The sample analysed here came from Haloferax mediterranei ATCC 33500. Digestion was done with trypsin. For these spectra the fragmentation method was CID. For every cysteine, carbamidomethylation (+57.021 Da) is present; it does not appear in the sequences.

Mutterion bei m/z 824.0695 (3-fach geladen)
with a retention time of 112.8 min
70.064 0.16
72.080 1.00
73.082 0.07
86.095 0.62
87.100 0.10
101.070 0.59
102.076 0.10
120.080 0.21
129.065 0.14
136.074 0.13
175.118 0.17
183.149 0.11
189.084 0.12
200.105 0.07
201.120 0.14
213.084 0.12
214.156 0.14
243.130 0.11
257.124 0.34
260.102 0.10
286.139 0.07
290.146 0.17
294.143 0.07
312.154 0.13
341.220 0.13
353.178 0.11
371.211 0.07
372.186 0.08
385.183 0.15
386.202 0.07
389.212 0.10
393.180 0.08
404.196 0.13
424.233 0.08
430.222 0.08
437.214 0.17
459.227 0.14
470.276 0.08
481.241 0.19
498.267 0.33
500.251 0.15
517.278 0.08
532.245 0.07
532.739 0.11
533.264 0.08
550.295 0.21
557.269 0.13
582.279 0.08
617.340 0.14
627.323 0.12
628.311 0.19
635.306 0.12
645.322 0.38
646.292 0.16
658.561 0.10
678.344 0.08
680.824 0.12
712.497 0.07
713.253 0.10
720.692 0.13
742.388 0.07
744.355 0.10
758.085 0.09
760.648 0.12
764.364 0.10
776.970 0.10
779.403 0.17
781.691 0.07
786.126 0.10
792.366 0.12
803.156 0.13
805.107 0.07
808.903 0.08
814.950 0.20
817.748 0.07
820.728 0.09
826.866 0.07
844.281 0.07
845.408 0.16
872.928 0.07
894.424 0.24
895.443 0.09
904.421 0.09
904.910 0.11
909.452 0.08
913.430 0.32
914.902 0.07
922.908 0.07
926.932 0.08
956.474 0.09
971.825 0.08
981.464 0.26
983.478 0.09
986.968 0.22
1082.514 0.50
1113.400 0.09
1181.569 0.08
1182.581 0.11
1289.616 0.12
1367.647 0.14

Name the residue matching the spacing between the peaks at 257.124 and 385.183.
A gap of 128.059 fits glutamine (Q), residue mass 128.059.

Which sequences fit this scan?
#1 GAQQLFPDVFGEVTSDTQLFDR 99%

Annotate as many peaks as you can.
175.118,y1
290.146,y2
437.214,y3
550.295,y4
779.403,y6
894.424,y7
981.464,y8
1082.514,y9
1181.569,y10
1367.647,y12
913.430,y16^2
986.968,y17^2
129.065,b2
257.124,b3
385.183,b4
498.267,b5
742.388,b7
956.474,b9
1289.616,b12
533.264,y4-NH3
582.279,y10-H2O^2
904.421,y16-H2O^2
904.910,y16-NH3^2
481.241,b5-NH3
627.323,b6-H2O
628.311,b6-NH3
101.070,a2
200.105,internal AQ
286.139,internal GEV
312.154,internal PDV
517.278,internal QQLF
70.064,P immonium
72.080,V immonium
86.095,L/I immonium
120.080,F immonium
87.100,L/I immonium iso1
1182.581,y10 iso1